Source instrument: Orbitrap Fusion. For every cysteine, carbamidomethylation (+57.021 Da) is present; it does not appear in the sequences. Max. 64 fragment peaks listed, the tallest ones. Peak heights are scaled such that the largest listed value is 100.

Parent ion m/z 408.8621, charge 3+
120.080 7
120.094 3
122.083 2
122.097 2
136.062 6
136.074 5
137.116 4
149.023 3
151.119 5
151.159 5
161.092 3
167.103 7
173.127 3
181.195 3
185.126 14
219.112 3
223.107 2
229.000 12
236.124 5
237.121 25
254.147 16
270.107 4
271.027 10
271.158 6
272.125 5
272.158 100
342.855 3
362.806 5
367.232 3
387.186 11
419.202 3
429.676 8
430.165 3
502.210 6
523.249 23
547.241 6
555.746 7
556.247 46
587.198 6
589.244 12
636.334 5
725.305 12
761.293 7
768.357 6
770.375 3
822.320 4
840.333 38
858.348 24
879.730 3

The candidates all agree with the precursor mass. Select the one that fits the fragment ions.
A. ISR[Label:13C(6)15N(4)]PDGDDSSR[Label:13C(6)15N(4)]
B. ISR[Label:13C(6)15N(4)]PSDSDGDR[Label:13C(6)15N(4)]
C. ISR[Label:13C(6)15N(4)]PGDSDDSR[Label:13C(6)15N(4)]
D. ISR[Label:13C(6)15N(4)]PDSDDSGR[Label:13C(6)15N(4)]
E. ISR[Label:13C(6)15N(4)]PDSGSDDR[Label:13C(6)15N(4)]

Selected: C, ISR[Label:13C(6)15N(4)]PGDSDDSR[Label:13C(6)15N(4)]. The matched b and y ions number 9 for A, 6 for B, 11 for C, 6 for D and 7 for E.

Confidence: 99%
Peak assignments: y1 185.126; y2 272.158; y3 387.186; y4 502.210; y5 589.244; y7 761.293; y8 858.348; y8++ 429.676; y10++ 556.247; b3 367.232; b6 636.334; y2-H2O 254.147; y8-H2O 840.333; y10-H2O++ 547.241; a2 173.127; int. PGD 270.107; int. PGDSDD 587.198